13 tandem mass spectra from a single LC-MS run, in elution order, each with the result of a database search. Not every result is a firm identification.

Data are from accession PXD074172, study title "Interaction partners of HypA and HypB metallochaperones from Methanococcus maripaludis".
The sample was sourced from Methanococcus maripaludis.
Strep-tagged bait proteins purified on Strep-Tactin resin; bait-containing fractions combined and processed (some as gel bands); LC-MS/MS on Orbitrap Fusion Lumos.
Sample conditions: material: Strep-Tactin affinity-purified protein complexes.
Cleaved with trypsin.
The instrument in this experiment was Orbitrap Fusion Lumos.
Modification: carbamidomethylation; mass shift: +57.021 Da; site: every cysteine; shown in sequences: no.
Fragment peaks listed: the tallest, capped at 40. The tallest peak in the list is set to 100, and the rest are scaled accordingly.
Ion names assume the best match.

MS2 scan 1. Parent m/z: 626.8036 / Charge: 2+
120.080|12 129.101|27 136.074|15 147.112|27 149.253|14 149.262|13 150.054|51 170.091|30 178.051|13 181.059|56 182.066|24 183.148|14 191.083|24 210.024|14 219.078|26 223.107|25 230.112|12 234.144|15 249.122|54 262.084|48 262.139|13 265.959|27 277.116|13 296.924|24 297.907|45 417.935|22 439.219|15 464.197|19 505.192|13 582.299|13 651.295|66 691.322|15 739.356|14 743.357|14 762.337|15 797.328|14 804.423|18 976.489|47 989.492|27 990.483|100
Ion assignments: y1+ = 147.112 | y2+ = 262.139 | y4+ = 464.197 | y6+ = 691.322 | b2+ = 219.078 | y1-H2O+ = 129.101 | a2+ = 191.083
Best candidate: M(+15.99)ATQINISDDK via the M+1 peak
Estimated confidence: moderate, 75%
Alternative assignments: something unlisted (very low, 25%)
Observed mass: 1251.593 Da (M+1 peak)

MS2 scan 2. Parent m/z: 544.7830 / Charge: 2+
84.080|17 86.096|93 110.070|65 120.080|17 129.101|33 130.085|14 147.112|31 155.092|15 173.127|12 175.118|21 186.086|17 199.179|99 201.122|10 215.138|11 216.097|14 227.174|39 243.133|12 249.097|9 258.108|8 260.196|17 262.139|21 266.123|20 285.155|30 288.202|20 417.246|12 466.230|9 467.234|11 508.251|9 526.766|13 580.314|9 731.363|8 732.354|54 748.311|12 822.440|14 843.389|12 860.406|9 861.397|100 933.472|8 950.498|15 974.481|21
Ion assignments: y1+ = 147.112 | y2+ = 262.139 | y4+ = 466.230 | b2+ = 266.123 | b4+ = 508.251 | y1-H2O+ = 129.101 | y1-NH3+ = 130.085 | b2-NH3+ = 249.097 | imm K-NH3 = 84.080 | imm L/I = 86.096 | imm H = 110.070 | imm F = 120.080
Best candidate: HQEILGFDK via the M+2 peak
Estimated confidence: high, 85%
Alternative assignments: something unlisted (very low, 15%)
Share of listed intensity explained: 35% | Bond coverage: 5 of 8 | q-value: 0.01 | Observed mass: 1087.551 Da (M+2 peak) | Order taken from the database: H1-Q2, E3-I4, G6-F7

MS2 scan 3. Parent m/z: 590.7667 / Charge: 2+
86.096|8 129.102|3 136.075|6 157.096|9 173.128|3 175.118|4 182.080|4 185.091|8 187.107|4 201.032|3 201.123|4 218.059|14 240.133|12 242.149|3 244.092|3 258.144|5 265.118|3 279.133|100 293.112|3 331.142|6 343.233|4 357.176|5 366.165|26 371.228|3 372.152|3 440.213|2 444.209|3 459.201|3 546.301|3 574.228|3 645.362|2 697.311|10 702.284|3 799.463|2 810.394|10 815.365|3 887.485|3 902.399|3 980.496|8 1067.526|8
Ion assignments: y1+ = 182.080 | y2+ = 279.133 | y3+ = 366.165 | b2+ = 218.059 | b3+ = 331.142 | b4+ = 459.201 | b5+ = 574.228 | b7+ = 702.284 | b8+ = 815.365 | b9+ = 902.399 | internal SP-CO = 157.096 | internal IS-CO = 173.128 | internal SP = 185.091 | internal IS = 201.123 | internal GIS-H2O = 240.133 | internal LQ = 242.149 | internal QD = 244.092 | internal GIS = 258.144 | internal LQD = 357.176 | internal QDAG = 372.152 | imm L/I = 86.096 | imm Y = 136.075
Best candidate: GCLQDAGISPY
Estimated confidence: very high, 99%
Alternative assignments: none close
Share of listed intensity explained: 75% | Bond coverage: 8 of 10 | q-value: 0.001 | Observed mass: 1179.519 Da | Order taken from the database: G1-C2, A6-G7

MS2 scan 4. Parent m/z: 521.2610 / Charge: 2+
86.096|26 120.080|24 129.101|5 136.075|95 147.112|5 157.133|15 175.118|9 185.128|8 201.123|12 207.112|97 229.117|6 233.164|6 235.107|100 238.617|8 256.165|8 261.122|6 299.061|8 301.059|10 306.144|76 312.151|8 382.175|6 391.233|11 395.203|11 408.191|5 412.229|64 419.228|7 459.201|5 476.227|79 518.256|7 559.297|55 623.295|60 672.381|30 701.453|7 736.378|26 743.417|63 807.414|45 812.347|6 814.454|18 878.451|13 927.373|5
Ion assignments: y1+ = 175.118 | y4+ = 476.227 | y4++ = 238.617 | y5+ = 623.295 | y5++ = 312.151 | y6+ = 736.378 | y7+ = 807.414 | y8+ = 878.451 | b2+ = 235.107 | b3+ = 306.144 | b4+ = 419.228 | y4-CH4SO+ = 412.229 | y4-NH3+ = 459.201 | y5-CH4SO+ = 559.297 | y6-CH4SO+ = 672.381 | y7-CH4SO+ = 743.417 | y8-CH4SO+ = 814.454 | a2+ = 207.112 | a4+ = 391.233 | internal AL-CO = 157.133 | internal AL = 185.128 | internal AAL = 256.165 | imm L/I = 86.096 | imm F = 120.080 | imm Y = 136.075
Best candidate: YAALFPGM(+15.99)R
Estimated confidence: moderate, 65%
Alternative assignments: YAALFP(+15.99)GMR (very low, 35%)
The doubt is over which residue is modified.
Observed mass: 1040.507 Da

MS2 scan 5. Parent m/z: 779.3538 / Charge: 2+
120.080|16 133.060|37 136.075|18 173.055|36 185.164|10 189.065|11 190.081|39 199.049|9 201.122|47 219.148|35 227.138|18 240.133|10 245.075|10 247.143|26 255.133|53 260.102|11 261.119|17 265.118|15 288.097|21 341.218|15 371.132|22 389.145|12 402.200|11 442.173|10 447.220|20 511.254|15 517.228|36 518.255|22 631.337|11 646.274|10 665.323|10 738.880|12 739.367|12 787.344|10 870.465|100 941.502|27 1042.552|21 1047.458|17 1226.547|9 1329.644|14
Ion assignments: y1+ = 133.060 | y2+ = 190.081 | y3+ = 261.119 | y11+ = 1047.458 | b2+ = 247.143 | b4+ = 511.254 | b11+ = 1226.547 | y2-NH3+ = 173.055 | a2+ = 219.148 | imm F = 120.080 | imm Y = 136.075
Best candidate: FVYTPSDSLSEAAGN
Estimated confidence: high, 90%
Alternative assignments: none close
Share of listed intensity explained: 31% | Bond coverage: 6 of 14 | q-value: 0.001 | Observed mass: 1556.693 Da | Order taken from the database: F1-V2, Y3-T4, P5-E11

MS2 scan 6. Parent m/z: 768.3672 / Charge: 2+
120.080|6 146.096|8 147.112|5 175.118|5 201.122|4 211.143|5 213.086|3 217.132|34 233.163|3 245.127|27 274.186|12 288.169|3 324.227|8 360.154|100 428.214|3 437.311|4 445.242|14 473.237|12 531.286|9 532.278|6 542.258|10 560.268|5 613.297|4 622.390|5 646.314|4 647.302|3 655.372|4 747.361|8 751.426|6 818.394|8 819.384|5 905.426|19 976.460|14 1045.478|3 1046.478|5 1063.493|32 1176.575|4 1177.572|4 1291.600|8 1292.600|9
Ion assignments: y1+ = 147.112 | y5+ = 531.286 | y6+ = 646.314 | y7+ = 747.361 | y8+ = 818.394 | y9+ = 905.426 | y10+ = 976.460 | y11+ = 1063.493 | y12+ = 1176.575 | y13+ = 1291.600 | b2+ = 245.127 | b3+ = 360.154 | b4+ = 473.237 | b5+ = 560.268 | y11-H2O+ = 1045.478 | y11-NH3+ = 1046.478 | b5-H2O+ = 542.258 | b6-H2O+ = 613.297 | a1+ = 146.096 | a2+ = 217.132 | a4+ = 445.242 | internal IS = 201.122 | imm F = 120.080 | y12+ isotope = 1177.572 | y13+ isotope = 1292.600
Best candidate: (+26.02)-FADISASATDGNNVK
Estimated confidence: high, 85%
Alternative assignments: something unlisted (very low, 15%)
Share of listed intensity explained: 83% | Bond coverage: 10 of 14 | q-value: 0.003 | Observed mass: 1534.720 Da | Order taken from the database: F1-A2, G11-V14

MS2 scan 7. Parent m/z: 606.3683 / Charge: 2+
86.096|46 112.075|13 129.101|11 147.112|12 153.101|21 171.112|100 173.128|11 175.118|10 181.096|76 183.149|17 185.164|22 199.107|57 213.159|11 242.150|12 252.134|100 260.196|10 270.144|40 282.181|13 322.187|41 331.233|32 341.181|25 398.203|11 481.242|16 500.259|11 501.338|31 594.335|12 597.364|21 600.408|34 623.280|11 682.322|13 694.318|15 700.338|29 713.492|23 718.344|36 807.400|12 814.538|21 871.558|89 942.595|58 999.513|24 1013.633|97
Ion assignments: y1+ = 147.112 | y2+ = 260.196 | y3+ = 331.233 | y5+ = 501.338 | y6+ = 600.408 | y7+ = 713.492 | y8+ = 814.538 | y9+ = 871.558 | y10+ = 942.595 | y11+ = 1013.633 | b2+ = 199.107 | b3+ = 270.144 | b4+ = 341.181 | b5+ = 398.203 | y1-H2O+ = 129.101 | b2-H2O+ = 181.096 | b3-H2O+ = 252.134 | b6-H2O+ = 481.242 | a2+ = 171.112 | a3+ = 242.150 | p-H2O++ = 597.364 | internal IV-CO = 185.164 | internal IV = 213.159 | imm L/I = 86.096
Best candidate: (+26.02)-ATAAGTIVGIALK
Estimated confidence: high, 85%
Alternative assignments: something unlisted (very low, 15%)
Share of listed intensity explained: 77% | Bond coverage: 10 of 12 | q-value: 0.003 | Observed mass: 1210.722 Da | Order taken from the database: A1-T2, G9-I10

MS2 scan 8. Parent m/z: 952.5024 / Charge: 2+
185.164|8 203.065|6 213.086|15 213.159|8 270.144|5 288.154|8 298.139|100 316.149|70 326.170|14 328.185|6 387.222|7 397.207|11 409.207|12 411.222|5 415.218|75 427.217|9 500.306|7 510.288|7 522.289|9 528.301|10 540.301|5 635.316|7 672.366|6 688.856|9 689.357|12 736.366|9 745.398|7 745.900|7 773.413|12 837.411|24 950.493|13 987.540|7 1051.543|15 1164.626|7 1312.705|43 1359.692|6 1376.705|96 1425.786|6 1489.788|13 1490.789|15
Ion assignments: y5+ = 635.316 | y6+ = 736.366 | y7+ = 837.411 | y8+ = 950.493 | y9+ = 1051.543 | y10+ = 1164.626 | y12+ = 1376.705 | y12++ = 688.856 | y13+ = 1489.788 | y13++ = 745.398 | b2+ = 203.065 | b3+ = 316.149 | b4+ = 415.218 | b5+ = 528.301 | y6-CH4SO+ = 672.366 | y7-CH4SO+ = 773.413 | y9-CH4SO+ = 987.540 | y12-CH4SO+ = 1312.705 | y13-CH4SO+ = 1425.786 | b3-H2O+ = 298.139 | b4-H2O+ = 397.207 | b5-H2O+ = 510.288 | a3+ = 288.154 | a4+ = 387.222 | a5+ = 500.306 | internal IV-CO = 185.164 | internal PD = 213.086 | internal IV = 213.159 | internal LPD = 326.170 | internal PDLT = 427.217 | internal PDLTI = 540.301 | y12++ isotope = 689.357 | y13++ isotope = 745.900 | y13+ isotope = 1490.789
Best candidate: DSIVLPDLTITTNM(+15.99)VQK
Estimated confidence: very high, 99%
Alternative assignments: none close
Share of listed intensity explained: 94% | Bond coverage: 10 of 16 | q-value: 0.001 | Observed mass: 1902.990 Da | Order taken from the database: D1-S2, P6-D7, N13-K17

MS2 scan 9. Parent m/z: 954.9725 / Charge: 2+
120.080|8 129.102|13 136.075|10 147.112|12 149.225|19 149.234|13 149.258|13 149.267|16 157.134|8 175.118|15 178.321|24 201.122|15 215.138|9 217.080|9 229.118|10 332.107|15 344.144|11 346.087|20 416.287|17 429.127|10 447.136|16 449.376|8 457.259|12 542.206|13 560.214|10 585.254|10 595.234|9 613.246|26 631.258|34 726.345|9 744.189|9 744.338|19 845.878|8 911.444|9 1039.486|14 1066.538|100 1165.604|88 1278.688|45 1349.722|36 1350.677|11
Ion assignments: y1+ = 147.112 | y4+ = 416.287 | y10+ = 1066.538 | y11+ = 1165.604 | y12+ = 1278.688 | y13+ = 1349.722 | b2+ = 217.080 | b3+ = 332.107 | b4+ = 447.136 | b5+ = 560.214 | b6+ = 631.258 | b7+ = 744.338 | y1-H2O+ = 129.102 | b4-H2O+ = 429.127 | b5-H2O+ = 542.206 | b6-H2O+ = 613.246 | internal DL-CO = 201.122 | internal DL = 229.118 | internal DDL = 344.144 | internal DDD = 346.087 | imm Y = 136.075
Best candidate: TDDDLAIVGTEAYEGVIK
Estimated confidence: very high, 99%
Alternative assignments: none close
Share of listed intensity explained: 70% | Bond coverage: 9 of 17 | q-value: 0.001 | Observed mass: 1907.930 Da | Order taken from the database: T1-D2, G9-E14, G15-I17

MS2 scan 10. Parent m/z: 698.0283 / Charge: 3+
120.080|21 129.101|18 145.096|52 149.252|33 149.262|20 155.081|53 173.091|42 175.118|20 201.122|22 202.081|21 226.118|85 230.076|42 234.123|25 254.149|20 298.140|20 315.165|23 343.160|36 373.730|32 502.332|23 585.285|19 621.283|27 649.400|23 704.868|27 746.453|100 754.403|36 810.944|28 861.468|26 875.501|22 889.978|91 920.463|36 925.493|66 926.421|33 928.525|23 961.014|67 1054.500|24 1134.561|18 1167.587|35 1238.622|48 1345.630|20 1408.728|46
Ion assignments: y1+ = 175.118 | y4+ = 502.332 | y5+ = 649.400 | y6+ = 746.453 | y6++ = 373.730 | b2+ = 230.076 | b3+ = 343.160 | a2+ = 202.081 | a3+ = 315.165 | internal GAP = 226.118 | imm F = 120.080
Best candidate: NDIVFHTLM(+15.99)EGAPFTIIR via the M+2 peak
Estimated confidence: high, 85%
Alternative assignments: something unlisted (very low, 15%)
Share of listed intensity explained: 30% | Bond coverage: 6 of 17 | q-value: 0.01 | Observed mass: 2091.063 Da (M+2 peak) | Order taken from the database: N1-D2, V4-A12, T15-I17

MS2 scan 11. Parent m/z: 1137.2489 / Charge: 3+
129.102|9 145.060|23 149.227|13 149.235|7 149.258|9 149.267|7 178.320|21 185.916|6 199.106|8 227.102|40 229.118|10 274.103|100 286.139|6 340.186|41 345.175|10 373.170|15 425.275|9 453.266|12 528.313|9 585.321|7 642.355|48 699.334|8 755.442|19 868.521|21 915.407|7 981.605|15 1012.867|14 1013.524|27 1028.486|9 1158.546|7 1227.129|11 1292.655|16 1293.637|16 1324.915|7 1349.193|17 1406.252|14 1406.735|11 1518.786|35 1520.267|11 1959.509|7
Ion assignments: y5+ = 528.313 | y7+ = 642.355 | y8+ = 755.442 | y9+ = 868.521 | y10+ = 981.605 | y23++ = 1227.129 | y24++ = 1292.655 | y25++ = 1349.193 | y28++ = 1518.786 | b2+ = 145.060 | b3+ = 274.103 | b4+ = 373.170 | y1-H2O+ = 129.102 | a4+ = 345.175 | internal PE-CO = 199.106 | internal PE = 227.102 | internal EV = 229.118 | internal GEV = 286.139 | internal PEI = 340.186 | internal PEIL = 453.266 | internal PEILMD = 699.334
Best candidate: SGEVPEILMDSEIELDEADKNLILIGGPVANK via the M+1 peak
Estimated confidence: low, 45%
Alternative assignments: SGEVPEIIMDSEIELDEADKNLILIGGPVANK via the M+1 peak (low, 45%)
These differ only by I and L, which have the same mass.
Observed mass: 3408.725 Da (M+1 peak)

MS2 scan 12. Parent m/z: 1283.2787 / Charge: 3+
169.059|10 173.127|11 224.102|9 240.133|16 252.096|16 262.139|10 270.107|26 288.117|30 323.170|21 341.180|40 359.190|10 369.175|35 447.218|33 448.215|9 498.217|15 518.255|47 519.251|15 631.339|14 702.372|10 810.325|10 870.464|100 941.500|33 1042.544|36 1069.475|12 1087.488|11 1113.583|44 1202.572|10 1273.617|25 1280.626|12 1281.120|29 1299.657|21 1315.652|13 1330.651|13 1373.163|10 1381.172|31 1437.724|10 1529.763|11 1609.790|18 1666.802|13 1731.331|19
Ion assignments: y2+ = 262.139 | y4+ = 447.218 | y5+ = 518.255 | y6+ = 631.339 | y7+ = 702.372 | y9+ = 870.464 | y10+ = 941.500 | y11+ = 1042.544 | y12+ = 1113.583 | y13+ = 1315.652 | y25++ = 1281.120 | y26++ = 1330.651 | y27++ = 1381.172 | y28++ = 1437.724 | y33++ = 1666.802 | y34++ = 1731.331 | b3+ = 288.117 | b11+ = 1087.488 | b2-H2O+ = 169.059 | b3-H2O+ = 270.107 | b4-H2O+ = 369.175 | b5-H2O+ = 498.217 | b11-H2O+ = 1069.475 | internal APA = 240.133 | internal ATAP = 341.180 | internal TVSA = 359.190
Best candidate: EGTVEDGSAQITVSASAESDEIKDLW(+15.99)ATAPAAIAGQDK
Estimated confidence: very low, 30%
Alternative assignments: something unlisted (moderate, 70%)
Observed mass: 3846.814 Da

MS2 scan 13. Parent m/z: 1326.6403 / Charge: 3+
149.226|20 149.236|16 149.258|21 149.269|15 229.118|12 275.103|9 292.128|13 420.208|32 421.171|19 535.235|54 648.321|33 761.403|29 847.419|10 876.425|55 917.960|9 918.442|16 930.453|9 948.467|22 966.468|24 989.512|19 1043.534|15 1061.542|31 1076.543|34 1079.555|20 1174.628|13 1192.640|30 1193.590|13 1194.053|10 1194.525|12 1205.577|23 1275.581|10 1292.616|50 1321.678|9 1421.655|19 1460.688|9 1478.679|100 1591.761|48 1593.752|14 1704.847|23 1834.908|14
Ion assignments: y4+ = 420.208 | y5+ = 535.235 | y6+ = 648.321 | y7+ = 761.403 | y8+ = 876.425 | y9+ = 989.512 | y10+ = 1076.543 | y11+ = 1205.577 | y12+ = 1292.616 | y13+ = 1421.655 | y14+ = 1478.679 | y15+ = 1591.761 | y16+ = 1704.847 | b9+ = 966.468 | b10+ = 1079.555 | b11+ = 1192.640 | b12+ = 1321.678 | y12-NH3+ = 1275.581 | y14-H2O+ = 1460.688 | b8-H2O+ = 847.419 | b9-H2O+ = 948.467 | b10-H2O+ = 1061.542 | b11-H2O+ = 1174.628 | b17-H2O+ = 1834.908 | internal VE = 229.118 | internal YQ = 292.128 | internal EYQ = 421.171
Best candidate: IGTLTYSETIIEDESTVEYQIIGESESIDLLDGTDK via the M+1 peak
Estimated confidence: high, 90%
Alternative assignments: none close
Share of listed intensity explained: 81% | Bond coverage: 17 of 35 | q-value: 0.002 | Observed mass: 3976.899 Da (M+1 peak) | Order taken from the database: I1-T9, D13-Q20, G33-K36